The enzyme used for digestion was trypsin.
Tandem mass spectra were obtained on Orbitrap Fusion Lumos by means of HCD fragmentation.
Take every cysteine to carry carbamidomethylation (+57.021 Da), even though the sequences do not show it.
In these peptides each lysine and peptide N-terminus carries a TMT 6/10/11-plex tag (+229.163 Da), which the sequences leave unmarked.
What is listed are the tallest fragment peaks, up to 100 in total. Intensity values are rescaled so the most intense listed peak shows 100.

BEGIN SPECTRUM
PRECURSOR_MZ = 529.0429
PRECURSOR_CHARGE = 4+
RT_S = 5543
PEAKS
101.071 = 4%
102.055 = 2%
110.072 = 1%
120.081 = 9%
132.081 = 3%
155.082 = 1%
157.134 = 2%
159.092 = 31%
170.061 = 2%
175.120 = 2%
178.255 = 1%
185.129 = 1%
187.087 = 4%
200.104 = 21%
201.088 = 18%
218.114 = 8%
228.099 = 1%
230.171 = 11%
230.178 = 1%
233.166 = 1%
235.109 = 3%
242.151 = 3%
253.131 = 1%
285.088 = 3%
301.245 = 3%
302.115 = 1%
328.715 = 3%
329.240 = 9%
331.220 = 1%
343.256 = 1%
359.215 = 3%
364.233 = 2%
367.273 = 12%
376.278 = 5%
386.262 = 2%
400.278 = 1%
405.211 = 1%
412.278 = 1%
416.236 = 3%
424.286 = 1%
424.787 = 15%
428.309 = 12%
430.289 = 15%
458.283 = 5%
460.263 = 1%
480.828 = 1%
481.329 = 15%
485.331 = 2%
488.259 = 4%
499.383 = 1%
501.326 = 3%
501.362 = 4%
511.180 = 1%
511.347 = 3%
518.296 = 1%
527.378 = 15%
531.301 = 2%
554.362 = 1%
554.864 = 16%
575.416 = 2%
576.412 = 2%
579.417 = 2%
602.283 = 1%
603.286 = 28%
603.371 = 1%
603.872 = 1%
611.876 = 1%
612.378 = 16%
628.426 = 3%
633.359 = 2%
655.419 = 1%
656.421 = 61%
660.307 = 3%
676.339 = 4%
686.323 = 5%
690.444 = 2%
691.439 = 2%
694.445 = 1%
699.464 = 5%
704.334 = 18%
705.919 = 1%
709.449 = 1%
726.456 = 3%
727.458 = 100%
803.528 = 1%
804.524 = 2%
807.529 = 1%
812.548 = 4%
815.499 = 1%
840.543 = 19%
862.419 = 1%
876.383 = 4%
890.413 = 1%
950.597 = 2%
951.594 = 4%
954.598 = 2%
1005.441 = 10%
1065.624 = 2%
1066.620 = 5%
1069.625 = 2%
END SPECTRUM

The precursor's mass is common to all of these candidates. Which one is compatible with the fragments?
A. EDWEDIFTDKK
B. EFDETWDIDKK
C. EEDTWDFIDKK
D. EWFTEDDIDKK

C, that is, EEDTWDFIDKK. For the b and y ions, the match counts are 5 for A, 5 for B, 12 for C and 5 for D.

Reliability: 99%
What each peak is: 159.092 = immonium W; 603.286 = b3; 704.334 = b4; 554.864 = y5++; 612.378 = y6++; 481.329 = y4++; 424.787 = y3++; 367.273 = y2++; 230.171 = intact tag; 1005.441 = b6; 120.081 = immonium F; 686.323 = b4-H2O; 376.278 = y1; 676.339 = a4; 488.259 = b2; 359.215 = b1; 102.055 = immonium E; 460.263 = a2; 603.872 = y6-H2O++ 13C; 862.419 = a5; 603.371 = y6-H2O++; 331.220 = a1; 890.413 = b5
Probably co-isolated: VVVEAIQA (2+), giving 218.114 = y2; 428.309 = b2; 527.378 = b3; 656.421 = b4; 727.458 = b5; 840.543 = b6